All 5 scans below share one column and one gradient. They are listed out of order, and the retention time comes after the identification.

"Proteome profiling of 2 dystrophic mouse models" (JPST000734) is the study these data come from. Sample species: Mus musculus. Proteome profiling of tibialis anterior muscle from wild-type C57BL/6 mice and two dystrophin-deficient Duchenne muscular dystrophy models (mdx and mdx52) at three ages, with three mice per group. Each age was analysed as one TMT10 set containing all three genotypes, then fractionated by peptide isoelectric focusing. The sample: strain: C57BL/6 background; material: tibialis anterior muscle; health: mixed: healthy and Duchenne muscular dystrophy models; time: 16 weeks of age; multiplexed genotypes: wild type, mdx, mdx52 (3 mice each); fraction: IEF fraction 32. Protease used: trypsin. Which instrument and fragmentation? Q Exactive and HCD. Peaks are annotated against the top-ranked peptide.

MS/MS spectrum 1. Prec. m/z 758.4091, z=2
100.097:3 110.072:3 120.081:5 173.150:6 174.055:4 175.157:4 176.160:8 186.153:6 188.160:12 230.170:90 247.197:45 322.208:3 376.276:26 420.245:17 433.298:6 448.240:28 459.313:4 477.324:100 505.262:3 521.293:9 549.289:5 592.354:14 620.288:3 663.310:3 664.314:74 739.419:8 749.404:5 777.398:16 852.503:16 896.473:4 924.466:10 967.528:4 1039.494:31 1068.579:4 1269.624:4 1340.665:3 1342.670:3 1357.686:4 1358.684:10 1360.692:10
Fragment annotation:
477.324,y2
230.170,cleaved tag
664.314,b3
1039.494,b6
448.240,b1
376.276,y1
420.245,a1
852.503,y5
777.398,b4
592.354,y3
924.466,b5
521.293,a2
739.419,y4
549.289,b2
749.404,precursor-H2O 2+
120.081,immonium F
967.528,y6
896.473,a5
459.313,y2-H2O
1068.579,y7
Sequence: [TMT6plex]-W[Dioxidation]TDLFDTK[TMT6plex]
Confidence: highly likely
RT: 52.7 min

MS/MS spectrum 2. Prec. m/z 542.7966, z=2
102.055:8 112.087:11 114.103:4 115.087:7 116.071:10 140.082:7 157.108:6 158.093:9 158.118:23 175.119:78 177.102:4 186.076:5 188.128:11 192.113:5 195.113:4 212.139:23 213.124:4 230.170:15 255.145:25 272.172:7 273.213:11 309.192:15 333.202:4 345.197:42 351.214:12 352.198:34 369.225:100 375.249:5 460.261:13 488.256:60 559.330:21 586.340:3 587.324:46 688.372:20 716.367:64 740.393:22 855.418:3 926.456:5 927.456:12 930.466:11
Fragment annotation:
369.225,y3
175.119,y1
716.367,b4
488.256,b2
587.324,b3
345.197,b1
352.198,y3-NH3
255.145,y2-NH3
740.393,y6
559.330,a3
688.372,a4
230.170,cleaved tag
460.261,a2
351.214,y3-H2O
112.087,immonium R-NH3
158.093,y1-NH3
102.055,immonium E
272.172,y2
157.108,y1-H2O
195.113,internal PP
Sequence: [TMT6plex]-DE[Methyl]VEPPR
Confidence: highly likely
RT: 26.6 min

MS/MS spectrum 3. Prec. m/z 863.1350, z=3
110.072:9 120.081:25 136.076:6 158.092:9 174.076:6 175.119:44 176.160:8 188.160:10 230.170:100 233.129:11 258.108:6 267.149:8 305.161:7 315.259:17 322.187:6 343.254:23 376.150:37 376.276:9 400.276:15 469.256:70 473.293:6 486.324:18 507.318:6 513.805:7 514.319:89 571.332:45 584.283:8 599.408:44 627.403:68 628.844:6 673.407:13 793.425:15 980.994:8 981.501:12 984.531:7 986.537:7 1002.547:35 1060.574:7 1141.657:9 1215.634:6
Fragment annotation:
230.170,cleaved tag
514.319,b3
469.256,y3
627.403,b4
571.332,y7 2+
599.408,a4
175.119,y1
376.150,internal PYD
1002.547,b7
120.081,immonium F
343.254,b1
486.324,a3
315.259,a1
793.425,y11 2+
400.276,b2
673.407,internal DSIK[TMT6plex]
981.501,y14 2+ isotope
1141.657,y7
158.092,y1-NH3
980.994,y14 2+
584.283,y4
984.531,b7-H2O
305.161,y2-NH3
473.293,internal K[TMT6plex]D
628.844,y8 2+
136.076,immonium Y
322.187,y2
Sequence: [TMT6plex]-LGNLPYDVTEDSIK[TMT6plex]DFFR
Confidence: almost certain
RT: 58.8 min

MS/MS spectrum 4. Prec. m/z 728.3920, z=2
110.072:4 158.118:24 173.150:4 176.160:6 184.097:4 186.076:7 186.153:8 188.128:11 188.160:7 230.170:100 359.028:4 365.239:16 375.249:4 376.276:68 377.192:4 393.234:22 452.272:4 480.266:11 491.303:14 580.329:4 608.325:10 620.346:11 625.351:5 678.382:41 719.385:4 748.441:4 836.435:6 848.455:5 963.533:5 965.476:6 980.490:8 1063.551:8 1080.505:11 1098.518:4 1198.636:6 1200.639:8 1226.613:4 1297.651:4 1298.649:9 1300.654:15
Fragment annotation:
230.170,cleaved tag
376.276,y1
393.234,b1
365.239,a1
491.303,y2
620.346,y3
480.266,b2
1080.505,b6
608.325,b3
1063.551,y6
965.476,b5
836.435,b4
848.455,y4
719.385,precursor-H2O 2+
580.329,a3
452.272,a2
Sequence: [TMT6plex]-YSQK[Succinyl]EDK[TMT6plex]
Confidence: highly likely
RT: 25.4 min

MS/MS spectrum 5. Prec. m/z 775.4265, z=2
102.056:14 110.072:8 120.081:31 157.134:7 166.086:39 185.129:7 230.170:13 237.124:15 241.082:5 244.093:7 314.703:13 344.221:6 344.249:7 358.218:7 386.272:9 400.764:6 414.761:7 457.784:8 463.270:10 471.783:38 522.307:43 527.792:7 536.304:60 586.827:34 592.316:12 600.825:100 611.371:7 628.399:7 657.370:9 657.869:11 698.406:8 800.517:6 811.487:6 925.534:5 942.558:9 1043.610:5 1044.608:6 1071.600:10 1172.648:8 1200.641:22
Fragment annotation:
600.825,b8 2+
536.304,b7 2+
166.086,y1
471.783,b6 2+
120.081,immonium F
1200.641,b8
237.124,y2
102.056,immonium E
230.170,cleaved tag
592.316,b8-NH3 2+
657.869,b9 2+ isotope
1071.600,b7
463.270,b6-NH3 2+
942.558,b6
386.272,b1
657.370,b9 2+
698.406,b4-NH3
1172.648,a8
185.129,internal IA
157.134,internal IA-CO
527.792,b7-NH3 2+
611.371,b3-NH3
244.093,internal NE
414.761,b5 2+
628.399,b3
811.487,b5-NH3
1044.608,a7 isotope
1043.610,a7
925.534,b6-NH3
Sequence: [TMT6plex]-RIESLNEEIAF
Confidence: almost certain
RT: 50.9 min